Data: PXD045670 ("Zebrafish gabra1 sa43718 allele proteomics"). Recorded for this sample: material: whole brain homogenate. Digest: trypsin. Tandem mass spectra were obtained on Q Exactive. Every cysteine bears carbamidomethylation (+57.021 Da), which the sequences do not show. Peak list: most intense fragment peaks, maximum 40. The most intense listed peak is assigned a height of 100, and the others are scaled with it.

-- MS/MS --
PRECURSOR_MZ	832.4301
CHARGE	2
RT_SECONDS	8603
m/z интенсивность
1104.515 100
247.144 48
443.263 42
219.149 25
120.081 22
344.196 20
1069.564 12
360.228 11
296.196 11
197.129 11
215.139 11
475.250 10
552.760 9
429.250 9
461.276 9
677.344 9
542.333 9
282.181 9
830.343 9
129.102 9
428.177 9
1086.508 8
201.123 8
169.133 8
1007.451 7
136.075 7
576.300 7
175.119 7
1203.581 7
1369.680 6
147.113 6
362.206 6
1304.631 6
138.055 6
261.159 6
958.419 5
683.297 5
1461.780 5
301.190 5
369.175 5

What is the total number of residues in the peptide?
Number of residues: 15.

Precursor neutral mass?
1662.846 Da, where the mass equals 2 times (m/z − 1.00728).

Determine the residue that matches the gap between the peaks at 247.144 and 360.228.
A residue mass of 113.084, that of leucine or isoleucine (L/I), matches the observed gap of 113.084.

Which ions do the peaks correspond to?
* 147.113 = y1 +K
* 475.250 = y4 +AEQ
* 576.300 = y5 +T
* 677.344 = y6 +T
* 1104.515 = y10
* 552.760 = y10^2
* 1203.581 = y11 +V
* 1304.631 = y12 +T
* 247.144 = b2 +VF
* 360.228 = b3 +L
* 461.276 = b4 +T
* 129.102 = y1-H2O
* 1086.508 = y10-H2O
* 443.263 = b4-H2O
* 542.333 = b5-H2O
* 219.149 = a2
* 169.133 = int(VP-CO)
* 197.129 = int(VP)
* 201.123 = int(TV)
* 215.139 = int(LT)
* 261.159 = int(FL)
* 344.196 = int(FLT-H2O)
* 362.206 = int(FLT)
* 428.177 = int(PSQD)
* 120.081 = imm F

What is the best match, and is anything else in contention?
VFLTVPSQDTTAEQK
Estimated confidence: almost certain, 99%

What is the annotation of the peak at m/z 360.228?
Ion: b3. m/z: 360.228. Corresponds to the first 3 residues (VFL), charge 1+.

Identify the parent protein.
Laminin alpha 4 (lama4, Q2TJF5), residues 1000 to 1014.

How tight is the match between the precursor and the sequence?
Theory gives m/z 832.4305; the error is then -0.5 ppm.

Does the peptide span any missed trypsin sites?
No missed sites.